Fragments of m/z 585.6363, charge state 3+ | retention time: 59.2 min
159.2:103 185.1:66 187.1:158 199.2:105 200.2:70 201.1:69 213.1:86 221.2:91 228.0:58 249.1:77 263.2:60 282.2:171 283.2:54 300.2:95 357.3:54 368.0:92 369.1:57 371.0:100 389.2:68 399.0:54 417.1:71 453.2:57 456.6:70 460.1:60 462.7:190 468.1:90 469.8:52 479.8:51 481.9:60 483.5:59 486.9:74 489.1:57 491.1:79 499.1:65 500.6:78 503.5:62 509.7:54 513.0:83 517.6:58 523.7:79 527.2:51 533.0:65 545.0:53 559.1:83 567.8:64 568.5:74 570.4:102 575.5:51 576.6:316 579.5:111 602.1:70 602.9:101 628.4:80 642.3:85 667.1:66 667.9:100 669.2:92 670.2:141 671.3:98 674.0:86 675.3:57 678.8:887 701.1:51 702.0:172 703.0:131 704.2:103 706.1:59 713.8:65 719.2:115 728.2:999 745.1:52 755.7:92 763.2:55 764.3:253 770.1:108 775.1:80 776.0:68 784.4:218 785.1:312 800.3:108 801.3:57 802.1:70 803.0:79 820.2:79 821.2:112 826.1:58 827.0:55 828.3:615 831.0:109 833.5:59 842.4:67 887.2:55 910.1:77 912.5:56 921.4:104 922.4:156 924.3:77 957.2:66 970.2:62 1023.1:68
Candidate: VSIVTDDLHTVDAVDR
Posterior probability: 99%
Molecular formula: C74H123N21O28; Calculated monoisotopic mass: 1753.8846 Da; Share of listed intensity explained: 32%; Backbone bonds with an ion: 7 of 15; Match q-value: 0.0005; Measured neutral mass: 1753.887 Da; Residues whose order the peaks leave open: D6-L8, H9-A13, V14-R16
Marked peaks:
728.2 → y13^2
678.8 → y12^2
828.3 → y15^2
785.1 → y14^2
282.2 → b3-H2O
187.1 → b2
159.2 → a2
300.2 → b3
628.4 → y11^2
389.2 → y3
912.5 → y8

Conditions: The peptides result from digestion with trypsin. Data were collected with HCD fragmentation on Orbitrap Fusion Lumos. Expect fragment mass errors of up to 0.5 m/z.